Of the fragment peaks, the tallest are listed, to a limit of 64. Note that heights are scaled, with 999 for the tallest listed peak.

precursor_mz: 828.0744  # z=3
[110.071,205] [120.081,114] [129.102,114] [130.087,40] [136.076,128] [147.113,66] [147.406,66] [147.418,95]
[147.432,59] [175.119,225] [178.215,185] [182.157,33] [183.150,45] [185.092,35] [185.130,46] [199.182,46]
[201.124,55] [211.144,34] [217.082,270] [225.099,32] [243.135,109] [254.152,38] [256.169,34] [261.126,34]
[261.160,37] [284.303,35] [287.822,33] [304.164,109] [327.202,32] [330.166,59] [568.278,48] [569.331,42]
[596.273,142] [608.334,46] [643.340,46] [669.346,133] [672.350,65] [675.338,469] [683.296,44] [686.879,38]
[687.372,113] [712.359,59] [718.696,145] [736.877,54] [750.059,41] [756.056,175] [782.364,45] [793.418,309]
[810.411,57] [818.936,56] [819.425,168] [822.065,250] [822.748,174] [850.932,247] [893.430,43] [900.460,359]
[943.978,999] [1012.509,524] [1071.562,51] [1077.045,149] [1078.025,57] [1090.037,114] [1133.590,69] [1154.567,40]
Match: SELEHSVDLEEALGRLEAAEER, probability 99%
Modified residues: none
Chemical formula: C103H168N30O41
Theoretical neutral mass: 2481.1983 Da
Precursor error: +1.2 ppm
Share of listed intensity explained: 60%
Backbone bonds with an ion: 11 of 21
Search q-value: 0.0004
Observed mass: 2481.201 Da
Order taken from the database: S1-E2, E11-E20
Annotated peaks: 110.071 = immonium H | 175.119 = y1 | 185.130 = int. AL | 217.082 = b2 | 225.099 = int. HS | 243.135 = int. EL | 304.164 = y2 | 330.166 = b3 | 568.278 = a5 | 596.273 = b5 | 672.350 = y12++ | 683.296 = b6 | 736.877 = y13++ | 756.056 = y20+++ | 782.364 = b7 | 793.418 = y14++ | 822.065 = prec-H2O+++ | 850.932 = y15++ | 900.460 = y16++ | 943.978 = y17++ | 1012.509 = y18++ | 1077.045 = y19++ | 1090.037 = b20++ | 1133.590 = y20++ | 1154.567 = b21++

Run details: Spectra were recorded on Orbitrap Fusion ETD using HCD fragmentation. Origin: chemical peptide synthesis.